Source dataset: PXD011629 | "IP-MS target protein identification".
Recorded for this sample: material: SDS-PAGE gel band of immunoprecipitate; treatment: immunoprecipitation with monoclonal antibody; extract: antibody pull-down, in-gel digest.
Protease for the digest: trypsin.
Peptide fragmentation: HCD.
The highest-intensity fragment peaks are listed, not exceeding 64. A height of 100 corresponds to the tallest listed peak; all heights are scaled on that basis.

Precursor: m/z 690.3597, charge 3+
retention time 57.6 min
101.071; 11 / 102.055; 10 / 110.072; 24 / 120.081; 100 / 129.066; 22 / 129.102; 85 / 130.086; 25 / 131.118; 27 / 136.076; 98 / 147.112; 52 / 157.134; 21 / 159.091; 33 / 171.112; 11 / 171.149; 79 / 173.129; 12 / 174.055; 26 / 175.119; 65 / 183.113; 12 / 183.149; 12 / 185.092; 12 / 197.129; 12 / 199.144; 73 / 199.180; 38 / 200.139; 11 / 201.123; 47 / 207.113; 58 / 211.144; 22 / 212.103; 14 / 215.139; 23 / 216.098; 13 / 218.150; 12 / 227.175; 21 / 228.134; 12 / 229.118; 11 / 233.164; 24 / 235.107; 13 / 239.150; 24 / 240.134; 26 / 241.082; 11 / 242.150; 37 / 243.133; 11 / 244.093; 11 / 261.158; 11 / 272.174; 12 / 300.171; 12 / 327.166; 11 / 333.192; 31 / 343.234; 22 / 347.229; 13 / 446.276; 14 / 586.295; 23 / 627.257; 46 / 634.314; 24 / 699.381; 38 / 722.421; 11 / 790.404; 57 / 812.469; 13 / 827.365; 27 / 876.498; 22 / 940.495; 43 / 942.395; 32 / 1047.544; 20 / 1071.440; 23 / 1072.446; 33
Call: GQTALGFLYASGLGVNSSQAK (0.90)
PTMs: none
Formula: C91H145N25O30
Share of listed intensity explained: 33%
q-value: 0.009
Order not fixed by the main ion series: G1-A10, S11-L13, G14-V15, N16-Q19
Peak identities:
101.071; 11 imm Q / 102.055; 10 ? / 110.072; 24 ? / 120.081; 100 imm F / 129.066; 22 ? / 129.102; 85 y1-H2O / 130.086; 25 y1-NH3 / 131.118; 27 ? / 136.076; 98 imm Y / 147.112; 52 y1 / 157.134; 21 ? / 159.091; 33 ? / 171.112; 11 ? / 171.149; 79 ? / 173.129; 12 ? / 174.055; 26 ? / 175.119; 65 ? / 183.113; 12 ? / 183.149; 12 ? / 185.092; 12 ? / 197.129; 12 ? / 199.144; 73 ? / 199.180; 38 ? / 200.139; 11 y2-H2O / 201.123; 47 y2-NH3 / 207.113; 58 ? / 211.144; 22 ? / 212.103; 14 ? / 215.139; 23 ? / 216.098; 13 int(ASG) / 218.150; 12 y2 / 227.175; 21 ? / 228.134; 12 int(GLG) / 229.118; 11 ? / 233.164; 24 ? / 235.107; 13 ? / 239.150; 24 ? / 240.134; 26 ? / 241.082; 11 ? / 242.150; 37 int(ALG) / 243.133; 11 ? / 244.093; 11 ? / 261.158; 11 ? / 272.174; 12 ? / 300.171; 12 ? / 327.166; 11 ? / 333.192; 31 ? / 343.234; 22 ? / 347.229; 13 ? / 446.276; 14 ? / 586.295; 23 ? / 627.257; 46 ? / 634.314; 24 y6 / 699.381; 38 ? / 722.421; 11 ? / 790.404; 57 y8 / 812.469; 13 ? / 827.365; 27 ? / 876.498; 22 ? / 940.495; 43 ? / 942.395; 32 ? / 1047.544; 20 y11 / 1071.440; 23 ? / 1072.446; 33 ?